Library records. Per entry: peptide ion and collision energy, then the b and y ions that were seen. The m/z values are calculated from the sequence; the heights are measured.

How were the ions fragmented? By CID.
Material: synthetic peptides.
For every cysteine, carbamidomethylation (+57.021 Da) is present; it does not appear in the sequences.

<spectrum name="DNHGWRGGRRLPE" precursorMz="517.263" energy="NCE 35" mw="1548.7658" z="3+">
<data>
<pt x="148.0604" rel="9" label="y1"/>
<pt x="184.0717" rel="2" label="b3++"/>
<pt x="230.0771" rel="3" label="b2"/>
<pt x="245.1132" rel="10" label="y2"/>
<pt x="358.1973" rel="6" label="y3"/>
<pt x="364.2141" rel="4" label="y6++"/>
<pt x="367.1360" rel="2" label="b3"/>
<pt x="412.1833" rel="7" label="b7++"/>
<pt x="424.1575" rel="9" label="b4"/>
<pt x="470.7754" rel="6" label="y8++"/>
<pt x="514.2984" rel="1" label="y4"/>
<pt x="563.8151" rel="6" label="y9++"/>
<pt x="592.3258" rel="5" label="y10++"/>
<pt x="596.7952" rel="9" label="b10++"/>
<pt x="610.2368" rel="7" label="b5"/>
<pt x="653.3372" rel="92" label="b11++"/>
<pt x="660.8552" rel="14" label="y11++"/>
<pt x="701.8636" rel="100" label="b12++"/>
<pt x="717.8767" rel="8" label="y12++"/>
<pt x="766.3380" rel="1" label="b6"/>
<pt x="784.4424" rel="3" label="y7"/>
<pt x="823.3594" rel="31" label="b7"/>
<pt x="880.3809" rel="1" label="b8"/>
<pt x="940.5435" rel="1" label="y8"/>
<pt x="1036.4819" rel="1" label="b9"/>
<pt x="1305.6671" rel="1" label="b11"/>
</data>
</spectrum>

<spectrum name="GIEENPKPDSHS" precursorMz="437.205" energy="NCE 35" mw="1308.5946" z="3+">
<data>
<pt x="171.1128" rel="5" label="b2"/>
<pt x="243.1088" rel="1" label="y2"/>
<pt x="271.6139" rel="1" label="y5++"/>
<pt x="300.1554" rel="1" label="b3"/>
<pt x="330.1408" rel="1" label="y3"/>
<pt x="335.6614" rel="1" label="y6++"/>
<pt x="384.6980" rel="1" label="b7++"/>
<pt x="429.1980" rel="1" label="b4"/>
<pt x="433.2243" rel="1" label="b8++"/>
<pt x="441.2092" rel="1" label="y8++"/>
<pt x="490.7378" rel="1" label="b9++"/>
<pt x="505.7305" rel="5" label="y9++"/>
<pt x="542.2205" rel="2" label="y5"/>
<pt x="543.2409" rel="1" label="b5"/>
<pt x="570.2518" rel="100" label="y10++"/>
<pt x="640.2937" rel="1" label="b6"/>
<pt x="670.3155" rel="1" label="y6"/>
<pt x="767.3682" rel="1" label="y7"/>
<pt x="768.3887" rel="1" label="b7"/>
<pt x="881.4112" rel="1" label="y8"/>
</data>
</spectrum>

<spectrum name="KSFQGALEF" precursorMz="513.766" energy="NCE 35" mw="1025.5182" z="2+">
<data>
<pt x="166.0863" rel="31" label="y1"/>
<pt x="216.1343" rel="1" label="b2"/>
<pt x="246.1343" rel="1" label="b4++"/>
<pt x="274.6450" rel="1" label="b5++"/>
<pt x="295.1288" rel="12" label="y2"/>
<pt x="310.1635" rel="1" label="b6++"/>
<pt x="363.2027" rel="4" label="b3"/>
<pt x="366.7056" rel="3" label="b7++"/>
<pt x="408.2129" rel="13" label="y3"/>
<pt x="431.2269" rel="22" label="b8++"/>
<pt x="479.2500" rel="1" label="y4"/>
<pt x="491.2613" rel="19" label="b4"/>
<pt x="536.2715" rel="10" label="y5"/>
<pt x="548.2827" rel="2" label="b5"/>
<pt x="619.3198" rel="25" label="b6"/>
<pt x="664.3301" rel="5" label="y6"/>
<pt x="732.4039" rel="45" label="b7"/>
<pt x="811.3985" rel="2" label="y7"/>
<pt x="861.4465" rel="100" label="b8"/>
<pt x="898.4305" rel="1" label="y8"/>
</data>
</spectrum>

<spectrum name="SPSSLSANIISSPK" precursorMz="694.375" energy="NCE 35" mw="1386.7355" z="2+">
<data>
<pt x="244.1656" rel="6" label="y2"/>
<pt x="272.1241" rel="2" label="b3"/>
<pt x="331.1976" rel="10" label="y3"/>
<pt x="359.1561" rel="5" label="b4"/>
<pt x="415.2425" rel="1" label="y8++"/>
<pt x="418.2296" rel="15" label="y4"/>
<pt x="472.2402" rel="13" label="b5"/>
<pt x="515.3006" rel="1" label="y10++"/>
<pt x="531.3137" rel="12" label="y5"/>
<pt x="559.2722" rel="5" label="b6"/>
<pt x="602.3326" rel="4" label="y12++"/>
<pt x="630.3093" rel="5" label="b7"/>
<pt x="644.3978" rel="5" label="y6"/>
<pt x="650.8590" rel="7" label="y13++"/>
<pt x="744.3522" rel="1" label="b8"/>
<pt x="758.4407" rel="22" label="y7"/>
<pt x="829.4778" rel="30" label="y8"/>
<pt x="857.4363" rel="5" label="b9"/>
<pt x="916.5098" rel="100" label="y9"/>
<pt x="970.5204" rel="10" label="b10"/>
<pt x="1029.5939" rel="20" label="y10"/>
<pt x="1057.5524" rel="9" label="b11"/>
<pt x="1116.6259" rel="13" label="y11"/>
<pt x="1144.5845" rel="3" label="b12"/>
<pt x="1203.6580" rel="11" label="y12"/>
<pt x="1241.6372" rel="1" label="b13"/>
<pt x="1300.7107" rel="1" label="y13"/>
</data>
</spectrum>

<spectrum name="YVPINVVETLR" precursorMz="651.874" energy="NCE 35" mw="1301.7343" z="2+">
<data>
<pt x="263.1390" rel="6" label="b2"/>
<pt x="288.2030" rel="1" label="y2"/>
<pt x="360.1918" rel="1" label="b3"/>
<pt x="389.2507" rel="1" label="y3"/>
<pt x="472.2822" rel="1" label="y8++"/>
<pt x="473.2758" rel="1" label="b4"/>
<pt x="518.2933" rel="2" label="y4"/>
<pt x="520.8086" rel="100" label="y9++"/>
<pt x="570.3428" rel="1" label="y10++"/>
<pt x="587.3188" rel="1" label="b5"/>
<pt x="617.3617" rel="3" label="y5"/>
<pt x="686.3872" rel="1" label="b6"/>
<pt x="716.4301" rel="1" label="y6"/>
<pt x="785.4556" rel="1" label="b7"/>
<pt x="830.4730" rel="3" label="y7"/>
<pt x="914.4982" rel="1" label="b8"/>
<pt x="943.5571" rel="1" label="y8"/>
<pt x="1015.5459" rel="1" label="b9"/>
<pt x="1040.6099" rel="28" label="y9"/>
<pt x="1128.6299" rel="1" label="b10"/>
<pt x="1139.6783" rel="1" label="y10"/>
</data>
</spectrum>

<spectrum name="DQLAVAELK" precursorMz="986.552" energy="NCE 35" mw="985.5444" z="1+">
<data>
<pt x="357.1768" rel="8" label="b3"/>
<pt x="389.2395" rel="8" label="y3"/>
<pt x="428.2140" rel="18" label="b4"/>
<pt x="460.2766" rel="44" label="y4"/>
<pt x="527.2824" rel="25" label="b5"/>
<pt x="559.3450" rel="34" label="y5"/>
<pt x="598.3195" rel="24" label="b6"/>
<pt x="630.3821" rel="24" label="y6"/>
<pt x="727.3621" rel="73" label="b7"/>
<pt x="743.4662" rel="31" label="y7"/>
<pt x="840.4462" rel="58" label="b8"/>
<pt x="871.5247" rel="100" label="y8"/>
</data>
</spectrum>

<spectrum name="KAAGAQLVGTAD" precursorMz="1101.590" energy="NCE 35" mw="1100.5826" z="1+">
<data>
<pt x="328.1979" rel="1" label="b4"/>
<pt x="399.2350" rel="5" label="b5"/>
<pt x="462.2195" rel="1" label="y5"/>
<pt x="527.2936" rel="13" label="b6"/>
<pt x="575.3035" rel="1" label="y6"/>
<pt x="640.3777" rel="28" label="b7"/>
<pt x="703.3621" rel="3" label="y7"/>
<pt x="739.4461" rel="100" label="b8"/>
<pt x="774.3992" rel="1" label="y8"/>
<pt x="796.4676" rel="22" label="b9"/>
<pt x="831.4207" rel="1" label="y9"/>
<pt x="897.5153" rel="47" label="b10"/>
<pt x="902.4578" rel="7" label="y10"/>
<pt x="968.5524" rel="99" label="b11"/>
<pt x="973.4949" rel="7" label="y11"/>
</data>
</spectrum>